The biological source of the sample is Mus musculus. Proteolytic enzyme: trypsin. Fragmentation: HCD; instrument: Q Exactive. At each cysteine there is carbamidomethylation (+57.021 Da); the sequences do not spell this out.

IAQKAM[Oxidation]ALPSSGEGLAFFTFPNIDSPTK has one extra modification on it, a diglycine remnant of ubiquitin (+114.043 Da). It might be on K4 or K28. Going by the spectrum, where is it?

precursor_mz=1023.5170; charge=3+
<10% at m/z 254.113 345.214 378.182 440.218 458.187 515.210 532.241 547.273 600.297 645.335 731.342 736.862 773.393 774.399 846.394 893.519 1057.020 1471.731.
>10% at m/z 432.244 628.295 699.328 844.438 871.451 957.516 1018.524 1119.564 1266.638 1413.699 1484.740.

Site assignment: K4 (IAQK[GG]AM[Oxidation]ALPSSGEGLAFFTFPNIDSPTK). Checked against y8 at 871.451, y10 at 1119.564 and y11 at 1266.638: K4 fits, no fit for K28.

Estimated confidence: 99%
Peak labels:
ion	m/z
y3	345.214
y4	432.244
int. PSSGE	458.187
int. PSSGEG	515.210
y5	547.273
b13-NH3++	699.328
b6	773.393
y7	774.399
b7	844.438
y8	871.451
b8-CH4SO	893.519
b8	957.516
y9	1018.524
y10	1119.564
y11	1266.638
y12	1413.699
b14	1471.731
y13	1484.740